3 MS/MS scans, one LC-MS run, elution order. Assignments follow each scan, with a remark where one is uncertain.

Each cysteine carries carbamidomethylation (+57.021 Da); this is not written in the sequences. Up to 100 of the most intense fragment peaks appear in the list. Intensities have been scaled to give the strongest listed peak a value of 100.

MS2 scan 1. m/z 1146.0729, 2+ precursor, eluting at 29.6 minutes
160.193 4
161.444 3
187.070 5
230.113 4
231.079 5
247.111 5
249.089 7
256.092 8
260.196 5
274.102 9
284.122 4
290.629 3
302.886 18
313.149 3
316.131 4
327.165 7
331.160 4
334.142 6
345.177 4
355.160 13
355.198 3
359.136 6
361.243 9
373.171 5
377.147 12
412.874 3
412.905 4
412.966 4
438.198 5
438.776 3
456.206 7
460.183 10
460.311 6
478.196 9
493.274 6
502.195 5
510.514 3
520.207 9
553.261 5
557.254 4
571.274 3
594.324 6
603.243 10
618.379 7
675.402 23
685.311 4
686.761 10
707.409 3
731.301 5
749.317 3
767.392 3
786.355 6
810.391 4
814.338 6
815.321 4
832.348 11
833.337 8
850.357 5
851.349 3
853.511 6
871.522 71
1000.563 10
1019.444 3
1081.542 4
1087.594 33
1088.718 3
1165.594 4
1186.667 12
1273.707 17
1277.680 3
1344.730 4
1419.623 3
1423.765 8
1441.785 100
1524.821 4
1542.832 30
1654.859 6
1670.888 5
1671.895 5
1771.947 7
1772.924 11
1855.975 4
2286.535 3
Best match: ADSVM(+15.99)TQTPASVSEPVGGTVTIK 75% / something unlisted 25%
Fragment annotation:
- y2 +IK, 260.196
- y3 +T, 361.243
- y4 +V, 460.311
- y6 +GT, 618.379
- y7 +G, 675.402
- y9 +PV, 871.522
- y10 +E, 1000.563
- y11 +S, 1087.594
- y12 +V, 1186.667
- y13 +S, 1273.707
- y14 +A, 1344.730
- y15 +P, 1441.785
- y16 +T, 1542.832
- y17 +Q, 1670.888
- y18 +T, 1771.947
- b2 +AD, 187.070
- b3 +S, 274.102
- b4 +V, 373.171
- b5 +M(+15.99), 520.207
- b7 +TQ, 749.317
- b8 +T, 850.357
- y9-18, 853.511
- y15-18, 1423.765
- y16-18, 1524.821
- b3-18, 256.092
- b4-18, 355.160
- b5-64, 456.206
- b5-18, 502.195
- b6-64, 557.254
- b6-18, 603.243
- b7-64, 685.311
- b7-18, 731.301
- b8-64, 786.355
- b8-18, 832.348
- b8-17, 833.337
- a4, 345.177
- internal-TQ, 230.113
- internal-M(+15.99)T-18, 231.079
- internal-VM(+15.99), 247.111
- internal-M(+15.99)T, 249.089
- internal-TQT-18, 313.149
- internal-SVM(+15.99)-18, 316.131
- internal-QTP, 327.165
- internal-TQT, 331.160
- internal-SVM(+15.99), 334.142
- internal-PASV, 355.198
- internal-M(+15.99)TQ-18, 359.136
- internal-M(+15.99)TQ, 377.147
- internal-M(+15.99)TQT, 478.196
- internal-PASVSE, 571.274
- y17 isotope, 1671.895

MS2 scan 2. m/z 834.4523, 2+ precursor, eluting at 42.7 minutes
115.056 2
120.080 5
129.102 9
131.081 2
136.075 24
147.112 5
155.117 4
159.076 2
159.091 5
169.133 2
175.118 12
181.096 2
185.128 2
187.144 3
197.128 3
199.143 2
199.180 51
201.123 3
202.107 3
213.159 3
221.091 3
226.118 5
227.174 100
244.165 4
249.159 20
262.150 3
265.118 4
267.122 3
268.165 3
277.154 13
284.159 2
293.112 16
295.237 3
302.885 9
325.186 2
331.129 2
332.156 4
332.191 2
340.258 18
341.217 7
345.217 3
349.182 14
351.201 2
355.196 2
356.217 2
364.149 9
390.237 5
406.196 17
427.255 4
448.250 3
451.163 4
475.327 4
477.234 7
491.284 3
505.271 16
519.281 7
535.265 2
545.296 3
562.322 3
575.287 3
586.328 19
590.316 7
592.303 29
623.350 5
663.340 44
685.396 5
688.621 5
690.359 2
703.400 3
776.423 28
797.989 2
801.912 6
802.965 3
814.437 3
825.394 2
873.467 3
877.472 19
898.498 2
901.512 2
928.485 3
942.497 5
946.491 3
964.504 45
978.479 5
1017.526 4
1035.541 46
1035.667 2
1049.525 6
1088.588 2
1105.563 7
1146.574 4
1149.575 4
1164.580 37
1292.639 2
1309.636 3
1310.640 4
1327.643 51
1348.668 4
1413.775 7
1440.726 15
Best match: LLIYSTSNLASGVSSR 75% / something unlisted 25%
Fragment annotation:
- y1 +R, 175.118
- y2 +S, 262.150
- y3 +S, 349.182
- y4 +V, 448.250
- y5 +G, 505.271
- y6 +S, 592.303
- y7 +A, 663.340
- y8 +L, 776.423
- b2 +LL, 227.174
- b3 +I, 340.258
- y3-17, 332.156
- y13-18, 1310.640
- a2, 199.180
- internal-LIY, 390.237
- immonium Y, 136.075

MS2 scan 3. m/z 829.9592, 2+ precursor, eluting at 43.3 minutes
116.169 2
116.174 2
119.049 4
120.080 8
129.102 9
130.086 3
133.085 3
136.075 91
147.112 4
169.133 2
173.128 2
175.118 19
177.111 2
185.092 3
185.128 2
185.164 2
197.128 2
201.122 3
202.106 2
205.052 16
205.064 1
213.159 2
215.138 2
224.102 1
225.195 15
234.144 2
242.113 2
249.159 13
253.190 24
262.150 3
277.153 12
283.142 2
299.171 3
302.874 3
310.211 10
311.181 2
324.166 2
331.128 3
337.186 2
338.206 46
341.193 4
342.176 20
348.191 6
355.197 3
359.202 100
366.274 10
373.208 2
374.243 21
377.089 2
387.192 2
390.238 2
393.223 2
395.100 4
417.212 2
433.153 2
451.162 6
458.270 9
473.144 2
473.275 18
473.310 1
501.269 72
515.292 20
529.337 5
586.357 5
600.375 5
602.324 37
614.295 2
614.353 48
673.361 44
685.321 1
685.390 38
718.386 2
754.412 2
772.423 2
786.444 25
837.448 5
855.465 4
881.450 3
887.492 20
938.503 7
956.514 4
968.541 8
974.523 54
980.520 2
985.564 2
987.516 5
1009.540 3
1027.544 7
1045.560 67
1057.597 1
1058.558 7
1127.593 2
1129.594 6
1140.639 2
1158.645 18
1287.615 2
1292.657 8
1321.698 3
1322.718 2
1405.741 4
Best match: (+26.02)-LLIYAASDLASGVPSR 85% / something unlisted 15%
Fragment annotation:
- y1 +R, 175.118
- y2 +S, 262.150
- y3 +P, 359.202
- y4 +V, 458.270
- y5 +G, 515.292
- y6 +S, 602.324
- y7 +A, 673.361
- y8 +L, 786.444
- b2 +(+26.02)-LL, 253.190
- b3 +I, 366.274
- b4 +Y, 529.337
- b5 +A, 600.375
- b10, 1057.597
- y3-18, 341.193
- y3-17, 342.176
- b8-18, 855.465
- b9-18, 968.541
- a2, 225.195
- internal-VP-28, 169.133
- internal-PS, 185.092
- internal-LA, 185.128
- internal-VP, 197.128
- internal-IY-28, 249.159
- internal-IY, 277.153
- internal-IYA, 348.191
- internal-LIY, 390.238
- immonium Y, 136.075

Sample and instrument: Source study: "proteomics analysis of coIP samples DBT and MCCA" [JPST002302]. This one is from Mus musculus. Co-immunoprecipitation proteomics from mouse hearts to examine interaction partners of BCKDH complex component DBT and of MCCA in wild type versus mitolnc-deficient mice. Specific antibody pull-downs are compared with IgG control pull-downs, with three biological replicates per group, each analysed as several runs. Experimental condition: treatment: anti-DBT antibody pull-down. The digest was prepared with trypsin. Recorded with HCD fragmentation (instrument: Q Exactive).